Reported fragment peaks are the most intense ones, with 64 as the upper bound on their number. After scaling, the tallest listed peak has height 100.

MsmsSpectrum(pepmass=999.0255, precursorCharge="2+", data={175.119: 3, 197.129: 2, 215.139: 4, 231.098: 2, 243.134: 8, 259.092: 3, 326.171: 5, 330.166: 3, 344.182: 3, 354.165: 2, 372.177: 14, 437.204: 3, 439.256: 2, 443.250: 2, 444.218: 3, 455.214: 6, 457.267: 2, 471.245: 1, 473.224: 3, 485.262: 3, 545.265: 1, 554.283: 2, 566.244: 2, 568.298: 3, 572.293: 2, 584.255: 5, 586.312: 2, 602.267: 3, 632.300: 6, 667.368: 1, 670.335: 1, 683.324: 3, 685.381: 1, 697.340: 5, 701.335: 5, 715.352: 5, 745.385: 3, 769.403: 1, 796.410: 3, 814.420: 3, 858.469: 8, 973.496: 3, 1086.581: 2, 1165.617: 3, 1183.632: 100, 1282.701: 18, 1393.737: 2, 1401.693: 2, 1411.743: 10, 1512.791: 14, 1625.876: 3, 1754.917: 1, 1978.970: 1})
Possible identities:
#1 IEELTEVPIDIISTGPDR (99%)
Formula: C87H145N21O32 | Theoretical neutral mass: 1996.0365 Da | Error: -0.0 ppm | Intensity explained: 86% | Bond coverage: 14 of 17 | From protein: Adenylosuccinate synthetase (purA, A0A144JD77) | Residues: 417-434 | Species: Enterobacter cloacae | Measured neutral mass: 1996.036 Da | Order not fixed by the main ion series: I1-E2, G15-D17
Fragment assignments:
y1: 175.119
y4: 444.218
y5: 545.265
y6: 632.300
y7: 745.385
y8: 858.469
y9: 973.496
y10: 1086.581
y11: 1183.632
y12: 1282.701
y13: 1411.743
y14: 1512.791
y15: 1625.876
y16: 1754.917
b2: 243.134
b3: 372.177
b4: 485.262
b5: 586.312
b6: 715.352
b7: 814.420
y11-H2O: 1165.617
y13-H2O: 1393.737
b3-H2O: 354.165
b5-H2O: 568.298
b6-H2O: 697.340
b7-H2O: 796.410
a2: 215.139
a3: 344.182
a4: 457.267
internal VP: 197.129
internal TE: 231.098
internal EE: 259.092
internal EVP: 326.171
internal TEV: 330.166
internal EVPI: 439.256
internal LTEV: 443.250
internal EELT: 473.224

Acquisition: Sample organism: Enterobacter cloacae. Sample details: strain: ATCC 23355; material: cell lysate; extract: streptavidin enrichment of click-labelled proteins. Proteolysis was carried out with trypsin. MS used: Q Exactive Plus. Processing: isotope clusters collapsed and converted to charge 1; other peaks left as measured.